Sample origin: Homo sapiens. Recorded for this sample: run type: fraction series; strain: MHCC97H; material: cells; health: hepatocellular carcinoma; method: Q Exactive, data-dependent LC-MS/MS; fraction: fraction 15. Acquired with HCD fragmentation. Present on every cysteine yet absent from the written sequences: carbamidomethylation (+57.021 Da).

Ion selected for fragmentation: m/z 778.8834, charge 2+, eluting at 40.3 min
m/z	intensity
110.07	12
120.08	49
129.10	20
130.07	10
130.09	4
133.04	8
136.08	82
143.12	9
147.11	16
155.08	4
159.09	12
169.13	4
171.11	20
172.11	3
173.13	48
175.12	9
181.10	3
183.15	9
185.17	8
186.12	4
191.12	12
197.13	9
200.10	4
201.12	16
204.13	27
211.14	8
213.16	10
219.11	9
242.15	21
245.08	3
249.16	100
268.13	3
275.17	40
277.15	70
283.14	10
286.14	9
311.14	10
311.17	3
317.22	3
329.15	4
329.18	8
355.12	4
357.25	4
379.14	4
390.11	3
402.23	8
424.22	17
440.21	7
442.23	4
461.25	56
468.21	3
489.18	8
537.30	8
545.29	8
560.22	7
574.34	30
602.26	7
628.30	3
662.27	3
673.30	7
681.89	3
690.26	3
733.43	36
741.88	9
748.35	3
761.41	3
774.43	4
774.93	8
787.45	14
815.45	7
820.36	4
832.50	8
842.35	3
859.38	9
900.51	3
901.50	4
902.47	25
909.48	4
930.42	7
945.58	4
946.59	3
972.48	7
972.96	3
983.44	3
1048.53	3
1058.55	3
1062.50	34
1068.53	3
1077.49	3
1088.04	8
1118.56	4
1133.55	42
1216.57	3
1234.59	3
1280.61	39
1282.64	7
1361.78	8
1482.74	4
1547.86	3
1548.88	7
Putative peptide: LYFACDNVLWAGK
Reliability: 0.99
Formula: C73H105N17O19S; Theoretical neutral mass: 1555.7493 Da; Precursor mass error: +1.9 ppm; Explained intensity: 62%; Bond coverage: 10 of 12; Organism: Homo sapiens; Neutral mass: 1555.752 Da
Peaks accounted for: 120.08 [imm(F)] | 129.10 [y1-H2O+] | 130.09 [y1-NH3+] | 133.04 [imm(C(cam))] | 136.08 [imm(Y)] | 147.11 [y1+] | 159.09 [imm(W)] | 185.17 [VL-CO internal] | 186.12 [y2-H2O+] | 191.12 [FA-CO internal] | 204.13 [y2+] | 213.16 [VL internal] | 219.11 [FA internal] | 249.16 [a2+] | 275.17 [y3+] | 277.15 [b2+] | 283.14 [YF-CO internal] | 311.14 [YF internal] | 329.15 [DNV internal] | 379.14 [FAC internal] | 390.11 [CDN internal] | 424.22 [b3+] | 442.23 [DNVL internal] | 461.25 [y4+] | 489.18 [CDNV internal] | 574.34 [y5+] | 787.45 [y7+] | 902.47 [y8+] | 983.44 [b8+] | 1062.50 [y9+] | 1133.55 [y10+] | 1280.61 [y11+]